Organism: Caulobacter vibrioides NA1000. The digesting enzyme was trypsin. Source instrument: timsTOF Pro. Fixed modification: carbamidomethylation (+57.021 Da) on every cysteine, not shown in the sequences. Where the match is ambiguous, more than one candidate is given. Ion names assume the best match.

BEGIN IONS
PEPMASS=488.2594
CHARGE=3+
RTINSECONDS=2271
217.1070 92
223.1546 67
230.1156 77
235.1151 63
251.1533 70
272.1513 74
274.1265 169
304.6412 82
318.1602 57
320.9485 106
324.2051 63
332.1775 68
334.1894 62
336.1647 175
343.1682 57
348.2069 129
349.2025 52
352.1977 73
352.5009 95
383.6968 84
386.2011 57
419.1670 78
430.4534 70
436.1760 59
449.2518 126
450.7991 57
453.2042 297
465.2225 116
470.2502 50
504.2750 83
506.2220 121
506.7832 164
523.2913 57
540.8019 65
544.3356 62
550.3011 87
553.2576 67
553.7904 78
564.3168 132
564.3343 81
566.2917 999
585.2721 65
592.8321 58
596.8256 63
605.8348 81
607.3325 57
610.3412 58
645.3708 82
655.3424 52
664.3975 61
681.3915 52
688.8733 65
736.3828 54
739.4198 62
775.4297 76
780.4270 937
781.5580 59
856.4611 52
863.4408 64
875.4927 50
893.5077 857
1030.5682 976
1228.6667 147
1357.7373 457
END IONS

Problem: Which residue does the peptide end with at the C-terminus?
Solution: Arginine, i.e. R.

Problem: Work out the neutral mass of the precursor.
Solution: 1461.756 Da, the result of (m/z minus 1.00728) times 3.

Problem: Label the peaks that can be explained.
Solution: 453.20: y3 +YDR; 566.29: y4 +L; 780.43: y6 +TL; 893.51: y7 +I; 1030.57: y8 +H; 564.32: y9^2 +P; 1228.67: y10 +T; 449.25: b8^2; 436.18: y3-NH3; 875.49: y7-H2O; 506.78: y8-H2O^2; 605.83: y10-H2O^2; 1357.74: y11-H2O; 383.70: b7-H2O^2; 334.19: int(HIT-H2O); 336.16: int(TPH); 352.20: int(HIT)

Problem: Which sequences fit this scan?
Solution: {"SFTPHITLLYDR": "high"}

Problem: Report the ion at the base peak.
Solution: m/z 566.2917 is labelled y4, which refers to the last 4 residues (LYDR), charge 1+.

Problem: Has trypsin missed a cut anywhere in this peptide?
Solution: No site was missed.